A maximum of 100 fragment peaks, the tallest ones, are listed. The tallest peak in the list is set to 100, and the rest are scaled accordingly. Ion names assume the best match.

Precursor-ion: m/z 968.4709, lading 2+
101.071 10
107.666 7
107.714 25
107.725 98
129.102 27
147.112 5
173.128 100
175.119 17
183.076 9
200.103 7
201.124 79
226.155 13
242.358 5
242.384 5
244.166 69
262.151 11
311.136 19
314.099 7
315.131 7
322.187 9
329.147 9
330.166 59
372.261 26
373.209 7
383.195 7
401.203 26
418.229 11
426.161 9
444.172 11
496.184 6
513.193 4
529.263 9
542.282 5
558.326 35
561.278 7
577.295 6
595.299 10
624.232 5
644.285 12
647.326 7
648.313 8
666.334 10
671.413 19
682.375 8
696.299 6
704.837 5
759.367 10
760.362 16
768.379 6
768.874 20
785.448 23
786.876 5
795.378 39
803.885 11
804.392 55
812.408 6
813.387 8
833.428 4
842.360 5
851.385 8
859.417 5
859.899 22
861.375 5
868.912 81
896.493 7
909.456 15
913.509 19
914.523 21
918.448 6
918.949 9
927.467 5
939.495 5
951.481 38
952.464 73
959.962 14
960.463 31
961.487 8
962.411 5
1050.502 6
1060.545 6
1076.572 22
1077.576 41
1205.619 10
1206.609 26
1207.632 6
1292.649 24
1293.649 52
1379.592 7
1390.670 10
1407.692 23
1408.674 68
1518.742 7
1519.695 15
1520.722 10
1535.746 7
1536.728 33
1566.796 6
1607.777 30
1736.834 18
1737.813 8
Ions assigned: 147.11 y1, 244.17 y2, 372.26 y3, 558.33 y5, 671.41 y6, 785.45 y7, 913.51 y8, 1076.57 y9, 1205.62 y10, 1292.65 y11, 1407.69 y12, 1535.75 y13, 768.38 y13++, 803.89 y14++, 201.12 b2, 330.17 b3, 401.20 b4, 529.26 b5, 644.29 b6, 129.10 y1-H2O, 226.16 y2-H2O, 896.49 y8-NH3, 759.37 y13-H2O++, 795.38 y14-NH3++, 859.42 y15-H2O++, 859.90 y15-NH3++, 383.20 b4-H2O, 842.36 b8-H2O, 173.13 a2, 373.21 a4, 959.96 p-NH3++, 311.14 int(EAQ-H2O), 315.13 int(AQD), 329.15 int(EAQ), 444.17 int(EAQD), 101.07 immonium Q, 960.46 p-NH3++ iso1
Candidates: {"TVEAQDSEYQNLGEKPK": 0.99}
Modified residues: none; Chemical formula: C82H130N22O32; Calculated monoisotopic mass: 1934.9222 Da; Intensity explained: 44%; Cleavages seen: 14 of 16; Organism: Cellulophaga lytica; Residues whose order the peaks leave open: T1-V2, G13-E14

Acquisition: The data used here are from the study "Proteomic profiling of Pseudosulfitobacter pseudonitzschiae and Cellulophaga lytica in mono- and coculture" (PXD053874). The study covers Cellulophaga lytica and Pseudosulfitobacter pseudonitzschiae. Recorded for this sample: material: cells from agar colonies; medium: RMAR agar (1.2% agar). The sample was digested using trypsin. The fragmentation method was HCD, and the measurements were made on Orbitrap Exploris 480.